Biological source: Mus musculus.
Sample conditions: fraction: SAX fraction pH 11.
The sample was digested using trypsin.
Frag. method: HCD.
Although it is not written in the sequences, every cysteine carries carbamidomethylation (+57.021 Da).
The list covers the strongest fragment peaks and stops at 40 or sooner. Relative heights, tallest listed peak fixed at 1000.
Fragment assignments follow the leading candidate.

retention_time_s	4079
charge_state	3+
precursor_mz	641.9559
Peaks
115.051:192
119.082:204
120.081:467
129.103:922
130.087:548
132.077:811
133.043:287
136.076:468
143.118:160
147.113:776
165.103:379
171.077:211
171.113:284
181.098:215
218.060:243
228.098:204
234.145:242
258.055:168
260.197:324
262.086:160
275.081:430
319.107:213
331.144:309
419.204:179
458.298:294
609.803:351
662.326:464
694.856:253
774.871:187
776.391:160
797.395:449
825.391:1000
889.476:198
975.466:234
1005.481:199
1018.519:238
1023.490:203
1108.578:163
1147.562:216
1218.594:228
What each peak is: 147.113 -> y1, 234.145 -> y2, 776.391 -> y6, 889.476 -> y7, 1018.519 -> y8, 1147.562 -> y9, 1218.594 -> y10, 609.803 -> y10++, 694.856 -> y12++, 774.871 -> y13++, 825.391 -> y14++, 275.081 -> b2, 129.103 -> y1-H2O, 130.087 -> y1-NH3, 258.055 -> b2-NH3, 319.107 -> int(TCG), 331.144 -> int(CGL), 133.043 -> Imm-C(cam)
Candidate sequences:
- NCTCGLAEELEREQSK (99%)
Calculated mass: 1922.8462 Da; Intensity explained: 51%; Bond coverage: 10 of 15; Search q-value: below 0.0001; Source protein: Anamorsin (Ciapin1, Q8WTY4); Protein's organism: Mus musculus; Neutral mass: 1922.846 Da; Stretches of unproven order: N1-C2, G5-L6, E11-Q14
Probable second peptide in the scan: RFDVSGYPTLK [z=2] - 260.197 -> y2, 419.204 -> b3, 458.298 -> y4, 662.326 -> b6, 1023.490 -> b9